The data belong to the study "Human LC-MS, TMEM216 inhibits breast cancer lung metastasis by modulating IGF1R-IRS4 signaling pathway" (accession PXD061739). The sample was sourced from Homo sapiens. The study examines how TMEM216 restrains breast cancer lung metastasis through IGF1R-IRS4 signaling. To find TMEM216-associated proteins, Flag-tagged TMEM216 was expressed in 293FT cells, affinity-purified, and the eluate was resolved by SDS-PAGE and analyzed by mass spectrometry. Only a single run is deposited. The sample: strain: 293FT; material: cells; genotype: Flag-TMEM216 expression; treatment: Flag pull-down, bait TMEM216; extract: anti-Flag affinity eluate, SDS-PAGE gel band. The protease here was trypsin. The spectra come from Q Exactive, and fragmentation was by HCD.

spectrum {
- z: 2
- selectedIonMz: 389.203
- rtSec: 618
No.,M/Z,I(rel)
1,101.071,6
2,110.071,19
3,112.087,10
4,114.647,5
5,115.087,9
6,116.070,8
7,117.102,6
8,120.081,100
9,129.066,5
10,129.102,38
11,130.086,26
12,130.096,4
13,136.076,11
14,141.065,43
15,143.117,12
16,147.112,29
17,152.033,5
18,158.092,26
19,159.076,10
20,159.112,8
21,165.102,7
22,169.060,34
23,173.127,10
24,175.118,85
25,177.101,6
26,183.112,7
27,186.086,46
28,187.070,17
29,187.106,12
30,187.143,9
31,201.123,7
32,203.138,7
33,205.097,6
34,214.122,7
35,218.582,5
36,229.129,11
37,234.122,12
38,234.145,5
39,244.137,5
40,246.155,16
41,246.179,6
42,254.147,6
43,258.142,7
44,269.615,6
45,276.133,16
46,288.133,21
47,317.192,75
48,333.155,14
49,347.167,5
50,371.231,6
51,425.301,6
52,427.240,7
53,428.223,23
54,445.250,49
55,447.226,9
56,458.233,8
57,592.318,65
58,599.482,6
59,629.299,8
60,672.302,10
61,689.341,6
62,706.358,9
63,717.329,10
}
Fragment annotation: y1 = 175.12, y2 = 246.16, y3 = 317.19, y4 = 445.25, y5 = 592.32, y6 = 706.36, b2 = 186.09, b3 = 333.16, y2-NH3 = 229.13, y4-H2O = 427.24, y4-NH3 = 428.22, b2-NH3 = 169.06, a2 = 158.09, internal FQ = 276.13, imm(Q) = 101.07, imm(R-NH3) = 112.09, imm(F) = 120.08
Peptide: ANFQAAR - almost certain, 99%
Mods: none | Residues whose order the peaks leave open: none